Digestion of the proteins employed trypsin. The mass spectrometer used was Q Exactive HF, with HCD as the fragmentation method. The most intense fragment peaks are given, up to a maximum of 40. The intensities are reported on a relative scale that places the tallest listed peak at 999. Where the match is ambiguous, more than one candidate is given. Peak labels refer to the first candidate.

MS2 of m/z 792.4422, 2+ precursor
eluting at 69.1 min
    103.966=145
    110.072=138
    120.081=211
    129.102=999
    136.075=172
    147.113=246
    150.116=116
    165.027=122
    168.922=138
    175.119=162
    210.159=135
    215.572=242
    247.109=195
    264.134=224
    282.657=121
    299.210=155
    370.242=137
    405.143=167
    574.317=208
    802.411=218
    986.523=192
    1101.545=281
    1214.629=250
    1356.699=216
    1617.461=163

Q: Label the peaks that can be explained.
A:
m/z 147.11: y1
m/z 574.32: y5
m/z 802.41: y7
m/z 986.52: y9
m/z 1101.55: y10
m/z 1214.63: y11
m/z 1356.70: y13
m/z 299.21: b3
m/z 370.24: b4
m/z 129.10: y1-H2O
m/z 210.16: b2-H2O

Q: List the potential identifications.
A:
* KVAAIDALNNGELQK, almost certain, 99%

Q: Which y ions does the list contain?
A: y1, y5, y7, y9, y10, y11 and y13.

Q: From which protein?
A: Suppression of tumorigenicity 13 (Colon carcinoma) (Hsp70 interacting protein) (ST13, A0A0B8RVG5), residues 118 to 132.

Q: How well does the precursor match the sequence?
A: +1.2 ppm, based on a calculated m/z of 792.4412.

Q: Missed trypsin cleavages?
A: 1 missed: after K1.